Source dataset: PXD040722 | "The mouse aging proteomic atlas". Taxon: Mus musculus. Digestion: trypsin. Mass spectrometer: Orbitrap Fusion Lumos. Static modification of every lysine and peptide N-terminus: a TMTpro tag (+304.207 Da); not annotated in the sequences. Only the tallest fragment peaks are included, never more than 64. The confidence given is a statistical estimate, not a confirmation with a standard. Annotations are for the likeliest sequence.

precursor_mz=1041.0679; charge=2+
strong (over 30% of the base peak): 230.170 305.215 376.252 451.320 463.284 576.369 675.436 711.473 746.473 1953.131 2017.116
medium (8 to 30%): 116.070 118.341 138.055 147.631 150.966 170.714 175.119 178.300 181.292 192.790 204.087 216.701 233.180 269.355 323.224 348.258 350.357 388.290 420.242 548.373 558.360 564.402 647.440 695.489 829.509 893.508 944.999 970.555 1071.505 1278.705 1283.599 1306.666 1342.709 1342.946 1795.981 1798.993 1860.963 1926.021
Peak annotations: 451.320: y1+ +K; 564.402: y2+ +I; 711.473: y3+ +F; 970.555: y6+ +GSD; 376.252: b1+ +A; 463.284: b2+ +S; 576.369: b3+ +L; 675.436: b4+ +V; 746.473: b5+ +A; 893.508: b6+ +M(ox); 1342.709: y10-CH4SO+; 558.360: b3-H2O+; 829.509: b6-CH4SO+; 1306.666: b11-CH4SO+; 348.258: a1+; 548.373: a3+; 647.440: a4+; 305.215: tag ion
Ranked matches:
* ASLVAM(ox)M(ox)AGSDFIK, very strong, 99%
Mods: oxidation on M6 and oxidation on M7 | Calculated mass: 2080.1194 Da | Share of listed intensity explained: 57% | Cleavages seen: 10 of 13 | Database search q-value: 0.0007 | From protein: Deoxyribose-phosphate aldolase (Dera, Q91YP3) | Residues: 205-218 | Organism: Mus musculus | Measured neutral mass: 2080.121 Da